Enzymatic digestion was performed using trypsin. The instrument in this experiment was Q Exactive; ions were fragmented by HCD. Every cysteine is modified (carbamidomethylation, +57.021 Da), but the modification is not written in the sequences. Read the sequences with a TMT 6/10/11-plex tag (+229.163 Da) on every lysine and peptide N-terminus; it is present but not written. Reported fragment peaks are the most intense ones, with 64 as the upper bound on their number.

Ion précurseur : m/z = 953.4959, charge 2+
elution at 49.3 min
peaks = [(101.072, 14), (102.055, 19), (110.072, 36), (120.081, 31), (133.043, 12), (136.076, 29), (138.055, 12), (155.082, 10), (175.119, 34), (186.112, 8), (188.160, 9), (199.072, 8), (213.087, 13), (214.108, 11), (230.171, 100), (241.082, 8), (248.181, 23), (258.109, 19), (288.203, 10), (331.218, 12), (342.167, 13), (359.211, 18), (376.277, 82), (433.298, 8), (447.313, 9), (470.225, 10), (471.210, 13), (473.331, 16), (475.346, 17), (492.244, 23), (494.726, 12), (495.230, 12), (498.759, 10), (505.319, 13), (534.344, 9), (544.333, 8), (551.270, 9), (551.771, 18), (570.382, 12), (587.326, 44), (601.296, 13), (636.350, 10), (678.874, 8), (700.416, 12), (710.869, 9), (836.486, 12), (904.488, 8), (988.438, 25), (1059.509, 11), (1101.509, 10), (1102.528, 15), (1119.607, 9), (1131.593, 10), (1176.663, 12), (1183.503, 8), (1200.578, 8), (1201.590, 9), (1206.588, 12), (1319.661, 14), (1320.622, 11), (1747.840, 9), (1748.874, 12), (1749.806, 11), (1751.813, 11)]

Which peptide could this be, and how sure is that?
ELDIFGLNPADESTR - secure

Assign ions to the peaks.
102.055 (imm(E)), 120.081 (imm(F)), 175.119 (y1), 230.171 (intact tag), 331.218 (a1), 359.211 (b1), 492.244 (y4), 587.326 (b3), 700.416 (b4), 904.488 (b6), 1059.509 (y10), 1206.588 (y11), 1319.661 (y12)

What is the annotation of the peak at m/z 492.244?
The peak at m/z 492.244 is y4: the last 4 residues (ESTR), charge 1+.